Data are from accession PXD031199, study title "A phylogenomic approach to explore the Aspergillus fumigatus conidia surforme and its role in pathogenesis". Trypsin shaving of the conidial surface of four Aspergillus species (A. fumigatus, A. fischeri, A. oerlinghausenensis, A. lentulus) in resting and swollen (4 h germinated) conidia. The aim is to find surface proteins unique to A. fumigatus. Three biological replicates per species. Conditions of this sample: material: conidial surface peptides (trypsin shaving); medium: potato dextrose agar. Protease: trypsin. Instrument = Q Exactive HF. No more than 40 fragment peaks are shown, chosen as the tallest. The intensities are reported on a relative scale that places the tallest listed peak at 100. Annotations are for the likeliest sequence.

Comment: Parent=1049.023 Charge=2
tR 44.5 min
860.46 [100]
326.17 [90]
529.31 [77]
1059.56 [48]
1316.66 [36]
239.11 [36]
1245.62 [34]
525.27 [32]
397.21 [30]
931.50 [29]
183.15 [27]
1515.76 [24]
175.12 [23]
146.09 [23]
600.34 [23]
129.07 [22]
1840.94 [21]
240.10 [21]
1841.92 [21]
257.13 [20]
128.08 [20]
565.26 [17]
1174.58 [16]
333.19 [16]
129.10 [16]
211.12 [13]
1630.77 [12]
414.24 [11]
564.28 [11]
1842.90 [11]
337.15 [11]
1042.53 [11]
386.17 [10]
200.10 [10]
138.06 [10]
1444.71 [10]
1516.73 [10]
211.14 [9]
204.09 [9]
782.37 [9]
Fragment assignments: 175.12 = y1, 333.19 = y3, 529.31 = y5, 600.34 = y6, 860.46 = y8, 931.50 = y9, 1059.56 = y10, 1174.58 = y11, 1245.62 = y12, 1316.66 = y13, 1444.71 = y14, 1515.76 = y15, 1630.77 = y16, 1840.94 = y18, 257.13 = b2, 1042.53 = y10-NH3, 239.11 = b2-H2O, 240.10 = b2-NH3, 337.15 = b3-NH3, 564.28 = b5-H2O, 565.26 = b5-NH3, 183.15 = int PL-CO, 200.10 = int AQ, 211.14 = int PL, 326.17 = int PLD, 386.17 = int DAQA, 397.21 = int PLDA, 525.27 = int PLDAQ
Shortlist: {"QQPLDAQAADQAPYAPVSAR": "almost certain, 99%"}
Modified residues: none; Molecular formula: C90H141N27O31; Calculated mass: 2096.0287 Da; Matched intensity: 82%; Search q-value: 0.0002; Precursor neutral mass: 2096.031 Da; Order taken from the database: P3-L4, P13-Y14, P16-V17, S18-A19